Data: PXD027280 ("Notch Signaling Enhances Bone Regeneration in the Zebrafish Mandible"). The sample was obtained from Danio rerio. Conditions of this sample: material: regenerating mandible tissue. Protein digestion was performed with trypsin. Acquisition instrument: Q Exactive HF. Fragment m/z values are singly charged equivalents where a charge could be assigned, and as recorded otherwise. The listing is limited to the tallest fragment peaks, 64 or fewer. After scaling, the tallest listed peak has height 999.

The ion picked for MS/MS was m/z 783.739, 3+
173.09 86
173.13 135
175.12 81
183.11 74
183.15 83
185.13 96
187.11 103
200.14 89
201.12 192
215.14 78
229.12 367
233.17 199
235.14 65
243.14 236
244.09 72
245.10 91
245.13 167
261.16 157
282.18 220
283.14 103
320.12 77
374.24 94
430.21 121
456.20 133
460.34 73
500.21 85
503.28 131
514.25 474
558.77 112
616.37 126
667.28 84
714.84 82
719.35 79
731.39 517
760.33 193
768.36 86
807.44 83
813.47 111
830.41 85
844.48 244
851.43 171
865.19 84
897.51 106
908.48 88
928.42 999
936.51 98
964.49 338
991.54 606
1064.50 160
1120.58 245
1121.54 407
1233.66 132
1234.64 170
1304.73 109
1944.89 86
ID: QM(ox)QLENVSVALEFLDIENIK, probability 0.99
Formula: C103H169N25O35S; Intensity explained: 53%; Bonds covered: 10 of 19; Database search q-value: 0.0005; Protein's organism: Danio rerio; Measured neutral mass: 2348.195 Da; Residues the ladder does not order: Q1-N6, V7-V9, N18-K20
Peak assignments:
b8-H2O 928.42
y8 991.54
y6 731.39
internal LD 229.12
y9 1120.58
y7 844.48
y4-H2O++ 243.14
internal FL-CO 233.17
b6 760.33
internal LD-CO 201.12
internal FL 261.16
y10 1233.66
y4 503.28
y5 616.37
y11 1304.73
internal VS 187.11
internal AL 185.13
y3 374.24
y16-NH3++ 908.48
b4-NH3 500.21
internal EN 244.09